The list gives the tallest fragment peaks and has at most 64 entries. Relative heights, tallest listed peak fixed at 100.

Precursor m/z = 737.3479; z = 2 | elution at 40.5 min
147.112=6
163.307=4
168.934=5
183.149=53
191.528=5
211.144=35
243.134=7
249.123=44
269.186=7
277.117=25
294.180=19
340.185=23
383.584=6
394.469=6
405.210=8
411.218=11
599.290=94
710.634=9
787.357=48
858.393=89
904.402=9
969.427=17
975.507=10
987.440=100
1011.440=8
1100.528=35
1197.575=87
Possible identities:
1. FEPLEAGSGYEFK [99%]
Modifications: none
Molecular formula: C69H96N14O22
Precursor error: -0.8 ppm
Explained intensity: 90%
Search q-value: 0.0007
Measured neutral mass: 1472.681 Da
Order taken from the database: F1-E2, G7-E11
Peak annotations: y9 (987.440) | y11²⁺ (599.290) | y8 (858.393) | y11 (1197.575) | internal-PL-CO (183.149) | y7 (787.357) | a2 (249.123) | internal-PL (211.144) | y10 (1100.528) | b2 (277.117) | internal-EPL (340.185) | y2 (294.180) | y9-H2O (969.427) | y3-H2O (405.210) | internal-LE (243.134) | y1 (147.112)

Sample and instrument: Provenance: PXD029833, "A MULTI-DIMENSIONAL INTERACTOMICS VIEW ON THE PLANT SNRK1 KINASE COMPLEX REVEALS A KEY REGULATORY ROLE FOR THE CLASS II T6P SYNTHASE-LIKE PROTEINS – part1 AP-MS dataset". The sample was taken from Arabidopsis thaliana. The sample was digested using trypsin.